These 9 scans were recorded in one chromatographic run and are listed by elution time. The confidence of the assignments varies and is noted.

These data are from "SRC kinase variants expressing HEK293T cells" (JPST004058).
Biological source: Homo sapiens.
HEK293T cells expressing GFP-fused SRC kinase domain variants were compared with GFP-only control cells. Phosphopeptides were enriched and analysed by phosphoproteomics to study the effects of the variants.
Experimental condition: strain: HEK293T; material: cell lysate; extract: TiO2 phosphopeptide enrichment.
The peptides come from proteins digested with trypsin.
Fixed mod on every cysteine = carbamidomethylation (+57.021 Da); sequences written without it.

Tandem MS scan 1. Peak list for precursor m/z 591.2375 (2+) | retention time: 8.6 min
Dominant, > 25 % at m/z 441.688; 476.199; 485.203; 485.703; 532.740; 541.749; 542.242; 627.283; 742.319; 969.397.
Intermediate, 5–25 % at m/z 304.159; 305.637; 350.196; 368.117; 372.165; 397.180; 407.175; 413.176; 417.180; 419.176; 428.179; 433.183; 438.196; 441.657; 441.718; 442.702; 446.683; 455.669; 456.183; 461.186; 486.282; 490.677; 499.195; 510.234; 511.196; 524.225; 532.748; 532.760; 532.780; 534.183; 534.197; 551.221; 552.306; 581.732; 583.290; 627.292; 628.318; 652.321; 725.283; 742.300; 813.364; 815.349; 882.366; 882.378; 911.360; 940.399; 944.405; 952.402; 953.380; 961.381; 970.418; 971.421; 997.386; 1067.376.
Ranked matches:
  LSS[+79.9663]MAAAGS[+79.9663]VK, about even, 50%
  LS[+79.9663]SMAAAGS[+79.9663]VK, less likely, 30%
  LS[+79.9663]S[+79.9663]MAAAGSVK, less likely, 10%
The peaks do not settle the modification site.
From protein: BBSome complex assembly protein BBS10 (BBS10, Q8TAM1) | Location: 2-12 | Measured neutral mass: 1180.460 Da
Matched peaks for the leading candidate: 368.12 b3+ | 413.18 y3+ | 485.70 y10-H3PO4++ | 542.24 p-H3PO4++ | 970.42 y10-H3PO4+ | 971.42 y10-H3PO4+ isotope

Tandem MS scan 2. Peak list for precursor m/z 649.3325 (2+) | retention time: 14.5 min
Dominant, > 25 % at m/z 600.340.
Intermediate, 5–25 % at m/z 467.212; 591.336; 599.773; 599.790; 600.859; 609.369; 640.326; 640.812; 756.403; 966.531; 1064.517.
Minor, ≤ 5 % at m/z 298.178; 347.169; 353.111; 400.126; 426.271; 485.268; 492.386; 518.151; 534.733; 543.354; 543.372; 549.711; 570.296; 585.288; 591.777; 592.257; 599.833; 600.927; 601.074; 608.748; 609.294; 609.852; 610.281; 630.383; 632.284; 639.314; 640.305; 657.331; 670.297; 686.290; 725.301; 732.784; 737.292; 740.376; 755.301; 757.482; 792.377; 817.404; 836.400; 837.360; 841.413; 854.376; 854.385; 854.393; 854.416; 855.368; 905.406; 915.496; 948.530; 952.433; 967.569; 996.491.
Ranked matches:
  RKS[+79.9663]TDSVPISK, about even, 55%
  RKST[+79.9663]DSVPISK, about even, 40%
The peaks do not settle the modification site.
From protein: Transforming acidic coiled-coil-containing protein 2 (TACC2, O95359) | Location: 2070-2080 | Measured neutral mass: 1296.650 Da
Matched peaks for the leading candidate: 298.18 internal PIS | 426.27 y4-H2O+ | 467.21 b8-H2O++ | 543.35 y5+ | 570.30 b5-H3PO4+ | 600.34 p-H3PO4++ | 630.38 y6+ | 640.33 p-H2O++ | 640.81 p-NH3++ | 657.33 b6-H3PO4+ | 737.29 b6-H2O+ | 755.30 b6+ | 756.40 b7-H3PO4+ | 837.36 b7-NH3+ | 854.38 b7+ | 915.50 y9-H3PO4+ | 966.53 b9-H3PO4+ | 1064.52 b9+

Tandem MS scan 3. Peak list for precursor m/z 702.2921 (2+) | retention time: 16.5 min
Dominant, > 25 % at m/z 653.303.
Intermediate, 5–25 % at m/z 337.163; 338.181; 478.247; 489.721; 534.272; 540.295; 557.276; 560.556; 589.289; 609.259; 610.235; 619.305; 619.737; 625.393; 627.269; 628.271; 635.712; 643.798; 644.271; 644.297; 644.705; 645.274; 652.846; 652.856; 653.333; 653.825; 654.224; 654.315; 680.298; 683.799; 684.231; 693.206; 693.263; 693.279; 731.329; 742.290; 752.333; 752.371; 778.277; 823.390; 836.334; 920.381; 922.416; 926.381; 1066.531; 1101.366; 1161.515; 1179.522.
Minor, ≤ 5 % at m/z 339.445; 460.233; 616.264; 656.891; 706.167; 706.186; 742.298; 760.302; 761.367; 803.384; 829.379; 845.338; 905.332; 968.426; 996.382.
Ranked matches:
  SHIAS[+79.9663]PSPCPDR, more likely than not, 65%
  SHIASPS[+79.9663]PCPDR, less likely, 25%
The peaks do not settle the modification site.
From protein: Centriole and centriolar satellite protein OFD1 (OFD1, O75665) | Location: 758-769 | Measured neutral mass: 1402.570 Da
Matched peaks for the leading candidate: 338.18 b3+ | 478.25 b5-H3PO4+ | 644.27 y5+ | 653.30 p-H3PO4++ | 693.28 p-H2O++ | 731.33 y6+ | 742.29 b7-H2O+ | 760.30 b7+ | 968.43 y9-H3PO4+

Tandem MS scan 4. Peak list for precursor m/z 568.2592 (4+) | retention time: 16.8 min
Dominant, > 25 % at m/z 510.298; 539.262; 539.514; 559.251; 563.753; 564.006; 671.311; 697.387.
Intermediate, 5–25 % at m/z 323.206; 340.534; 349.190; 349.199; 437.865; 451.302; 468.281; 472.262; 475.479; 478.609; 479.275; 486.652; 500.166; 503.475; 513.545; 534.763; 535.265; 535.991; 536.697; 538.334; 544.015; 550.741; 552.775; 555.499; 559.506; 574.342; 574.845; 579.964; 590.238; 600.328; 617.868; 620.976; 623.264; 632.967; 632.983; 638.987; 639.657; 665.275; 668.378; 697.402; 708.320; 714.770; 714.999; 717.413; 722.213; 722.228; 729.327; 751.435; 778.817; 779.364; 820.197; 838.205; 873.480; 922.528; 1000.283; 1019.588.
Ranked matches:
  EEDCHS[+79.9663]PTSKPPKPDQPLK, almost certain, 98%
Formula: C93H149N26O36PS | Monoisotopic mass: 2269.0086 Da | Bonds covered: 10 of 18 | From protein: Eukaryotic translation initiation factor 4B (EIF4B, P23588) | Location: 454-472 | Measured neutral mass: 2269.008 Da
Matched peaks: 323.21 internal KPP | 340.53 y9+++ | 349.20 y6++ | 451.30 internal KPPK | 468.28 y4-NH3+ | 510.30 y9++ | 563.75 p-H2O++++ | 564.01 p-NH3++++ | 574.34 y10++ | 600.33 y5+ | 617.87 y11++ | 632.97 y16+++ | 668.38 y12++ | 671.31 y17+++ | 697.39 y6+ | 714.77 b12-NH3++ | 778.82 b13-NH3++ | 820.20 b6-H2O+ | 838.21 b6+ | 922.53 y8+ | 1019.59 y9+

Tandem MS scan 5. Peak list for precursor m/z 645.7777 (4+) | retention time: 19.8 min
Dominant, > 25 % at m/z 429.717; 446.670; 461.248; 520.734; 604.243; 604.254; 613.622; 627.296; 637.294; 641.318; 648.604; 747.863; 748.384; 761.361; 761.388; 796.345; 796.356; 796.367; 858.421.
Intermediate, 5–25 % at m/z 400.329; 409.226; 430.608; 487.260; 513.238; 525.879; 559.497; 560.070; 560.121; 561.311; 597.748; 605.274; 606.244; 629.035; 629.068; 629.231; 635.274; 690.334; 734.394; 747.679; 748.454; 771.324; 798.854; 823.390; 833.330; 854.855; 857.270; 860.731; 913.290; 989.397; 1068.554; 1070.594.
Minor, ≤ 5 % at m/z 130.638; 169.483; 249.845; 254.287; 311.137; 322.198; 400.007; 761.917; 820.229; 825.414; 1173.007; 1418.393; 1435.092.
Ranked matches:
  RSEACPCQPDSGS[+79.9663]PLPAEEEKR, more likely than not, 70%
  RSEACPCQPDS[+79.9663]GSPLPAEEEKR, less likely, 20%
The peaks do not settle the modification site.
From protein: Protein scribble homolog (SCRIB, Q14160) | Location: 492-513 | Measured neutral mass: 2579.082 Da
Matched peaks for the leading candidate: 429.72 y7++ | 604.25 b5+ | 641.32 y12-H3PO4++ | 690.33 y5+ | 761.39 y6+ | 796.36 y14++ | 858.42 y7+ | 989.40 b8+ | 1068.55 y9+

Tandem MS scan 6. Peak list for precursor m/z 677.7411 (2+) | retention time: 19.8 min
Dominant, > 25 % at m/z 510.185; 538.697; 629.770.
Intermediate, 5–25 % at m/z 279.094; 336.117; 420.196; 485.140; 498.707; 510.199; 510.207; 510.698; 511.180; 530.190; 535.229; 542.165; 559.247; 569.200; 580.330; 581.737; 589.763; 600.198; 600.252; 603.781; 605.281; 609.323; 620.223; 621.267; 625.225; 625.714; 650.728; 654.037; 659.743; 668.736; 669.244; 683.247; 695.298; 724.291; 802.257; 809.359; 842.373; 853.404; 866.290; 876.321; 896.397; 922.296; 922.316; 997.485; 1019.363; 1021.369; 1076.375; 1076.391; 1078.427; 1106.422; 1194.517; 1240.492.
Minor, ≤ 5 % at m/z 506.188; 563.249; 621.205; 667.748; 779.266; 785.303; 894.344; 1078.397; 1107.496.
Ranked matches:
  DYGPGSY[+79.9663]GGMDR, highly likely, 85%
Formula: C53H76N15O23PS | Monoisotopic mass: 1353.4697 Da | Bonds covered: 5 of 11 | From protein: DBIRD complex subunit ZNF326 (ZNF326, Q5BKZ1) | Location: 25-36 | Measured neutral mass: 1353.468 Da
Matched peaks: 279.09 b2+ | 336.12 b3+ | 485.14 internal PGSY[+79.9663] | 510.19 y9++ | 530.19 y10-NH3++ | 535.23 y5+ | 538.70 y10++ | 542.17 internal PGSY[+79.9663]G | 620.22 y11++ | 668.74 p-H2O++ | 802.26 b7-H2O+ | 922.32 y8+ | 1019.36 y9+ | 1076.39 y10+

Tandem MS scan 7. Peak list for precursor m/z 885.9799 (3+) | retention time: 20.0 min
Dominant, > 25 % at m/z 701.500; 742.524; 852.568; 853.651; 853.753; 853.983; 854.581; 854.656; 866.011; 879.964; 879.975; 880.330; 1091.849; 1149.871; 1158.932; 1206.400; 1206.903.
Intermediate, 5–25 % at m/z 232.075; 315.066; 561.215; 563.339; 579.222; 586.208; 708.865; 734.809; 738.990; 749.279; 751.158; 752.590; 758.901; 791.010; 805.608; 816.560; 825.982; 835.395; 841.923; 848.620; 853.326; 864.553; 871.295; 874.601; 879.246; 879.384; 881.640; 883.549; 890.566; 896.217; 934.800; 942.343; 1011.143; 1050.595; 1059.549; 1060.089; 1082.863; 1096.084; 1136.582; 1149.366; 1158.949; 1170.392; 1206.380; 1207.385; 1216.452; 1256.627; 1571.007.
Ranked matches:
  IMSCS[+79.9663]PDTQCSRDHS[+79.9663]MEDPDK, less likely, 25%
  IMSCSPDTQCS[+79.9663]RDHS[+79.9663]MEDPDK, less likely, 25%
  IMSCS[+79.9663]PDTQCS[+79.9663]RDHSMEDPDK, less likely, 15%
  IMSCSPDT[+79.9663]QCSRDHS[+79.9663]MEDPDK, less likely, 10%
The peaks do not settle the modification site.
Measured neutral mass: 2654.918 Da
Matched peaks for the leading candidate: 561.22 b5-H3PO4+ | 853.33 p-H3PO4+++ | 879.98 p-H2O+++ | 942.34 y15-NH3++ | 1082.86 y17++ | 1091.85 b17++ | 1149.37 b18++ | 1149.87 b18++ isotope | 1206.40 y19++

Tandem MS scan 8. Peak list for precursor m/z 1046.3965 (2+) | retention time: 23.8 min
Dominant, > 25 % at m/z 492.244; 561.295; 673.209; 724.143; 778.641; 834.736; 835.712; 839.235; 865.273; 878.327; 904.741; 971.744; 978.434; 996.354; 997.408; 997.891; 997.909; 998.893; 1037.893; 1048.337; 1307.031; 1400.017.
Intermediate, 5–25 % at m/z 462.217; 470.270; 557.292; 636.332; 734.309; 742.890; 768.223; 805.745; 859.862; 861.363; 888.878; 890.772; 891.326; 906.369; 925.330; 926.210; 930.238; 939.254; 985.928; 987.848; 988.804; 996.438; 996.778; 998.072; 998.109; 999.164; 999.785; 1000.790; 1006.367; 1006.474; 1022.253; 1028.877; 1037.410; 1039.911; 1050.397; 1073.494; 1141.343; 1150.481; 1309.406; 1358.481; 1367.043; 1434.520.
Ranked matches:
  RENGEGGSCS[+79.9663]PFPS[+79.9663]PEPK, about even, 50%
  RENGEGGS[+79.9663]CSPFPS[+79.9663]PEPK, less likely, 5%
The peaks do not settle the modification site.
Measured neutral mass: 2090.778 Da
Matched peaks for the leading candidate: 470.27 y4+ | 636.33 y6-H3PO4+ | 734.31 y6+ | 978.43 y8+ | 997.41 p-H3PO4++ | 1037.41 p-H2O++ | 1037.89 p-NH3++ | 1358.48 b12+

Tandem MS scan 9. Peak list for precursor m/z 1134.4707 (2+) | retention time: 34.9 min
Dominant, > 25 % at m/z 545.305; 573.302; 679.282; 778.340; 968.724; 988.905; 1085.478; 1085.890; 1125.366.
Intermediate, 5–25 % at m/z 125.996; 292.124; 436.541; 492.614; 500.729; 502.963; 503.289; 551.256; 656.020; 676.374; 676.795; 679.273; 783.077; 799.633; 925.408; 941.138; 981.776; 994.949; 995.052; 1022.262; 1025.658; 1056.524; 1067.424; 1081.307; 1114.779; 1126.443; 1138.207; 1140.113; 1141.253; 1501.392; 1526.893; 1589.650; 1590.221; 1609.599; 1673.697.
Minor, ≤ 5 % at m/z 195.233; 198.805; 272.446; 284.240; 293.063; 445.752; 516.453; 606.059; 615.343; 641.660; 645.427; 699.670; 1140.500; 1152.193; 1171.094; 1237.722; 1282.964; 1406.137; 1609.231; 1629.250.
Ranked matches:
  YQPLASTAS[+79.9663]DNDFVT[+79.9663]PEPR, less likely, 35%
  YQPLAS[+79.9663]TASDNDFVT[+79.9663]PEPR, less likely, 30%
  YQPLAST[+79.9663]ASDNDFVT[+79.9663]PEPR, less likely, 20%
The peaks do not settle the modification site.
From protein: Condensin complex subunit 1 (NCAPD2, Q15021) | Location: 1325-1343 | Measured neutral mass: 2266.927 Da
Matched peaks for the leading candidate: 292.12 b2+ | 545.31 a5+ | 573.30 b5+ | 679.28 y5+ | 778.34 y6+ | 925.41 y7+ | 988.91 y17++ | 1056.52 y9-H3PO4+ | 1085.48 p-H3PO4++ | 1589.65 b14+